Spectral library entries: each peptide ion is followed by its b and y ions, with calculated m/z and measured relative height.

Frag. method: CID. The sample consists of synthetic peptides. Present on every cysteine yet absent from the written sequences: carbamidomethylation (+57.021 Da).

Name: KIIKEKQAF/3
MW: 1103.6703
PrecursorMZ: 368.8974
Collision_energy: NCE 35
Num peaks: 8
166.0863 73 y1
237.1234 7 y2
432.2529 53 y7(2+)
434.7844 7 b7(2+)
470.3029 60 b8(2+)
488.7949 100 y8(2+)
493.2769 13 y4
622.3195 7 y5

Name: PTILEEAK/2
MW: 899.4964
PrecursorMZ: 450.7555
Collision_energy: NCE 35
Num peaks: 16
147.1128 4 y1
199.1077 26 b2
218.1499 31 y2
295.1632 14 y5(2+)
312.1918 10 b3
347.1925 8 y3
351.7053 2 y6(2+)
402.2291 10 y7(2+)
425.2758 9 b4
476.2351 15 y4
554.3184 7 b5
589.3192 54 y5
683.3610 25 b6
702.4033 100 y6
754.3981 6 b7
803.4509 38 y7

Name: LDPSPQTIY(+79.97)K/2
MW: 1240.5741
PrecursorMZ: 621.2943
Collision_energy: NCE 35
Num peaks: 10
229.1183 1 b2
390.1425 2 y2
415.1964 2 y6(2+)
507.2388 100 y8(2+)
564.7523 4 y9(2+)
604.2742 1 y4
829.3856 8 y6
852.4462 1 b8
916.4176 1 y7
1013.4703 6 y8

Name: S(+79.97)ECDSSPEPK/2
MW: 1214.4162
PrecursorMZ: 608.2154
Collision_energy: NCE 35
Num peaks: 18
244.1656 67 y2
279.1501 5 y5(2+)
297.0482 9 b2
373.2082 7 y3
457.0789 33 b3
460.1949 24 y8(2+)
470.2609 78 y4
524.7162 34 y9(2+)
557.2930 100 y5
572.1058 43 b4
644.3250 44 y6
659.1379 51 b5
746.1699 11 b6
759.3519 54 y7
843.2227 5 b7
919.3826 43 y8
972.2653 61 b8
1069.3180 5 b9

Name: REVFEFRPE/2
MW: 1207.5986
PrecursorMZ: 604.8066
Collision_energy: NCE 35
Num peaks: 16
245.1132 18 y2
286.1510 4 b2
385.2194 4 b3
401.2143 3 y3
404.7030 1 b6(2+)
482.7536 86 b7(2+)
531.2800 15 b8(2+)
532.2878 12 b4
548.2827 100 y4
661.3304 90 b5
677.3253 3 y5
808.3988 13 b6
824.3937 7 y6
923.4622 12 y7
964.4999 2 b7
1052.5048 12 y8

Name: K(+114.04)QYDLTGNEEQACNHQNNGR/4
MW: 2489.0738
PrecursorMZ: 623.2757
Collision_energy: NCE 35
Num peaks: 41
363.1755 2 y6(2+)
371.2037 5 b2
381.6927 3 b5(2+)
400.1759 4 y10(3+)
420.1970 3 y7(2+)
432.2165 19 b6(2+)
443.1901 4 y11(3+)
460.2263 6 y4
486.2043 3 y12(3+)
500.2123 17 y8(2+)
517.7487 7 b8(2+)
524.2186 16 y13(3+)
534.2671 3 b3
535.7308 36 y9(2+)
543.2257 25 y14(3+)
576.9083 26 y15(3+)
582.2700 42 b9(2+)
588.2849 2 y5
599.7601 50 y10(2+)
614.6030 100 y16(3+)
646.7913 16 b10(2+)
649.2940 6 b4
664.2814 45 y11(2+)
707.2997 7 y18(3+)
710.8206 10 b11(2+)
715.6398 2 b17(3+)
728.8027 26 y12(2+)
746.3392 6 b12(2+)
749.9859 3 y19(3+)
753.6542 1 b18(3+)
762.3781 17 b5
772.6613 2 b19(3+)
785.8242 11 y13(2+)
814.3350 34 y14(2+)
826.3545 1 b13(2+)
863.4258 16 b6
864.8588 10 y15(2+)
920.4472 6 b7
921.4008 3 y16(2+)
1034.4901 2 b8
1163.5327 2 b9

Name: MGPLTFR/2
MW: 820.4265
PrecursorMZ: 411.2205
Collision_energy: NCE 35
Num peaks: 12
175.1190 1 y1
189.0692 4 b2
286.1220 3 b3
317.1896 100 y5(2+)
322.1874 5 y2
345.7003 7 y6(2+)
399.2061 4 b4
423.2350 12 y3
500.2537 3 b5
536.3191 3 y4
633.3719 12 y5
690.3933 21 y6

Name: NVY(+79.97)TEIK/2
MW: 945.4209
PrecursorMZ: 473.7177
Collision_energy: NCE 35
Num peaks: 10
147.1128 2 y1
214.1186 18 b2
260.1969 6 y2
416.6963 8 y6(2+)
457.1483 20 b3
490.2871 6 y4
687.2385 5 b5
733.3168 100 y5
800.3226 2 b6
832.3852 1 y6

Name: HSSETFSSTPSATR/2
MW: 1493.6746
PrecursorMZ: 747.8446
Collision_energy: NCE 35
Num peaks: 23
225.0982 21 b2
276.1666 5 y2
312.1302 3 b3
347.2037 3 y3
434.2358 3 y4
441.1729 14 b4
531.2885 71 y5
542.2205 11 b5
632.3362 27 y6
689.2889 24 b6
719.3682 35 y7
776.3210 11 b7
806.4003 68 y8
863.3530 10 b8
953.4687 46 y9
964.4007 22 b9
1054.5164 46 y10
1148.4855 2 b11
1183.5590 27 y11
1219.5226 3 b12
1270.5909 100 y12
1320.5702 3 b13
1357.6230 40 y13

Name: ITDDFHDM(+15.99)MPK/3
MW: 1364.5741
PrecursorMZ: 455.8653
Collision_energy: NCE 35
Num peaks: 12
215.1390 7 b2
244.1656 1 y2
387.6673 3 y6(2+)
422.6772 1 b7(2+)
445.1929 7 b4
461.2015 10 y7(2+)
518.7150 5 y8(2+)
522.2415 2 y4
576.2285 57 y9(2+)
610.2416 1 b10(2+)
626.7523 100 y10(2+)
637.2684 4 y5

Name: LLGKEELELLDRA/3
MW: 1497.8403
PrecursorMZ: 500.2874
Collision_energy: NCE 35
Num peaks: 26
227.1754 13 b2
237.6372 3 y4(2+)
246.1561 3 y2
294.1792 14 y5(2+)
358.7005 3 y6(2+)
361.1830 30 y3
392.2342 5 b7(2+)
412.2918 3 b4
415.2425 2 y7(2+)
456.7555 29 b8(2+)
474.2671 51 y4
479.7638 3 y8(2+)
513.2975 15 b9(2+)
541.3344 1 b5
569.8395 9 b10(2+)
587.3511 26 y5
608.3326 1 y10(2+)
627.3530 10 b11(2+)
636.8433 100 y11(2+)
670.3770 4 b6
693.3854 21 y12(2+)
705.4036 15 b12(2+)
716.3937 6 y6
783.4611 7 b7
912.5037 18 b8
1025.5878 4 b9

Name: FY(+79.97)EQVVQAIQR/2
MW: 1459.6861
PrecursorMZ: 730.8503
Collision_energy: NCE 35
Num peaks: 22
303.1775 17 y2
357.7165 4 y6(2+)
391.1053 19 b2
416.2616 14 y3
471.2800 6 y8(2+)
487.2987 37 y4
520.1479 19 b3
535.8013 2 y9(2+)
615.3573 70 y5
648.2065 26 b4
657.3161 7 y10(2+)
714.4257 100 y6
747.2750 42 b5
813.4941 25 y7
846.3433 44 b6
941.5527 16 y8
974.4019 17 b7
1045.4391 12 b8
1070.5953 23 y9
1158.5231 20 b9
1286.5817 9 b10
1313.6250 5 y10